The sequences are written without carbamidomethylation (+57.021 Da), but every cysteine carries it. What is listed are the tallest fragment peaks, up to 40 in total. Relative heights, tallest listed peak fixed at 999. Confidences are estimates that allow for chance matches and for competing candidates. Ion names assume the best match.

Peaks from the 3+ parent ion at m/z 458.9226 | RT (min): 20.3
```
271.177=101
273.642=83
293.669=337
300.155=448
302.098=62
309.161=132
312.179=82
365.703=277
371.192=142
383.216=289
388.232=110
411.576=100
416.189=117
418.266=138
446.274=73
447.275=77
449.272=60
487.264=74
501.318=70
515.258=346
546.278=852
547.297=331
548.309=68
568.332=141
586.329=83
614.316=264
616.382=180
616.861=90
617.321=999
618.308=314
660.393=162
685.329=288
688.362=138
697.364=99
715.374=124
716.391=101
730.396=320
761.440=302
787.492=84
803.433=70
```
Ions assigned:
418.266,y4
660.393,y6 +LE
761.440,y7 +T
416.189,b4
515.258,b5 +V
715.374,b7 +VT
697.364,b7-H2O
487.264,a5
Hits:
1) SGRDVVTLEGITK: very likely
Chemical formula: C58H103N17O21 | Monoisotopic mass: 1373.7514 Da | Mass error: -4.0 ppm | Explained intensity: 17% | Bond coverage: 5 of 12 | Protein match: Probable ATP-binding protein YbiT (MXAN_3339, Q1D735) | Residues: 322-334 | Protein's organism: Myxococcus xanthus | Precursor neutral mass: 1373.746 Da | Order not fixed by the main ion series: S1-D4, L8-E9, G10-K13

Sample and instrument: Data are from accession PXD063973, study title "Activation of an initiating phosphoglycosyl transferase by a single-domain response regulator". The material is from Myxococcus xanthus DK 1622. Sample details: strain: DK1622 background; material: cells. Proteins were cut into peptides with trypsin. Mass spectrometer: Orbitrap Exploris 480. Fragmentation method: HCD.